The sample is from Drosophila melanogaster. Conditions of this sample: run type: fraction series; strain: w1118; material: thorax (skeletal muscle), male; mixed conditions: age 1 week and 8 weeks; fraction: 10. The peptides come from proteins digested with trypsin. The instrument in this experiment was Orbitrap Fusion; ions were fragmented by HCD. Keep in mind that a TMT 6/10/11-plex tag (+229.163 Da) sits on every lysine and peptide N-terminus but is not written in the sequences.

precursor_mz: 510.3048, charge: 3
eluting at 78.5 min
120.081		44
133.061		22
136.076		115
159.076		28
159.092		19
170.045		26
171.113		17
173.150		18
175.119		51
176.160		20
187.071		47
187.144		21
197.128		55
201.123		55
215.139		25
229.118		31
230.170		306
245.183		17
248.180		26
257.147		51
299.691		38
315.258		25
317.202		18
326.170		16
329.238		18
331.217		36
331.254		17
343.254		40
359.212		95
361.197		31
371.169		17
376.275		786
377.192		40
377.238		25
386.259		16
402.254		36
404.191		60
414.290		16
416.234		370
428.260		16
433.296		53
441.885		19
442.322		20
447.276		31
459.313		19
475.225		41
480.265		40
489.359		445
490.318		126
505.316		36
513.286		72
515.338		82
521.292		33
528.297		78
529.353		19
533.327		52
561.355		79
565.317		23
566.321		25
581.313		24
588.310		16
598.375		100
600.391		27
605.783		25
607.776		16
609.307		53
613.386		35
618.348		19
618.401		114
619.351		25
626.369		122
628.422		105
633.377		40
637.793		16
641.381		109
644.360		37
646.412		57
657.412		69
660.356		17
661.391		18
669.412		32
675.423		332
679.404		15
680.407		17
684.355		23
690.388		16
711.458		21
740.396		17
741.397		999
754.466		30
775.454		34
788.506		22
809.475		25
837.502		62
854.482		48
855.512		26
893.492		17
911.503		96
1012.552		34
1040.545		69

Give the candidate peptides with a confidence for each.
EGPIDLGEIK
Match confidence: high

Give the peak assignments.
159.076 (internal-GE-CO); 171.113 (internal-LG); 187.071 (internal-GE); 201.123 (internal-ID-CO); 229.118 (internal-ID); 230.170 (cleaved tag); 245.183 (y2++); 326.170 (internal-PID); 331.217 (a1+); 359.212 (b1+); 376.275 (y1+); 416.234 (b2+); 489.359 (y2+); 513.286 (b3+); 598.375 (a4+); 600.391 (y3-H2O+); 618.401 (y3+); 626.369 (b4+); 657.412 (y4-H2O+); 675.423 (y4+); 741.397 (b5+); 788.506 (y5+); 854.482 (b6+); 893.492 (b7-H2O+); 911.503 (b7+); 1012.552 (a8+); 1040.545 (b8+)